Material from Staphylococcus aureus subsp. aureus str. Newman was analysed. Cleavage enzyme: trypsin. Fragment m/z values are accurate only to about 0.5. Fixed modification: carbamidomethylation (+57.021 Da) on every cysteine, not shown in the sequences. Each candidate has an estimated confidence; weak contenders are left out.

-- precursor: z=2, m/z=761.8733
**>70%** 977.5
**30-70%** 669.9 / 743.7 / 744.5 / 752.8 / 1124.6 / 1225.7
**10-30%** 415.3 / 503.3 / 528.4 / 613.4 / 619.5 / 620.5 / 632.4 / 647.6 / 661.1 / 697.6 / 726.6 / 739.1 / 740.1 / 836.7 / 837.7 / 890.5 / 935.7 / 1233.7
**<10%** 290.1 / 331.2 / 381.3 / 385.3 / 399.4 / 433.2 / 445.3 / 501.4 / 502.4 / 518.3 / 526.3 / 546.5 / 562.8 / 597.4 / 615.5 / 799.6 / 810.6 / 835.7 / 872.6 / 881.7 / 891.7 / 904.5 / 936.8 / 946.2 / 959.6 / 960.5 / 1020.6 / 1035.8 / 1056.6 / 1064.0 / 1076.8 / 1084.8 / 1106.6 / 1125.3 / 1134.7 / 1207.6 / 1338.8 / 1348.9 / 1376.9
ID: IAITFSEEENVDR, probability 99%
PTMs: none; Calculated monoisotopic mass: 1521.7311 Da; Cleavages seen: 9 of 12; From protein: Mannitol-specific phosphotransferase enzyme IIA component (mtlF, P0A0D7); Position in protein: 113-125
Peak annotations: 290.1 is y2+; 399.4 is b4+; 503.3 is y4+; 518.3 is a5+; 528.4 is b5-H2O+; 546.5 is b5+; 562.8 is y9++; 613.4 is y10++; 615.5 is b6-H2O+; 632.4 is y5+; 661.1 is y11-H2O++; 669.9 is y11++; 752.8 is parent-H2O++; 872.6 is y7-H2O+; 890.5 is y7+; 959.6 is y8-H2O+; 977.5 is y8+; 1020.6 is b9+; 1124.6 is y9+; 1134.7 is b10+; 1207.6 is y10-H2O+; 1225.7 is y10+; 1233.7 is b11+; 1338.8 is y11+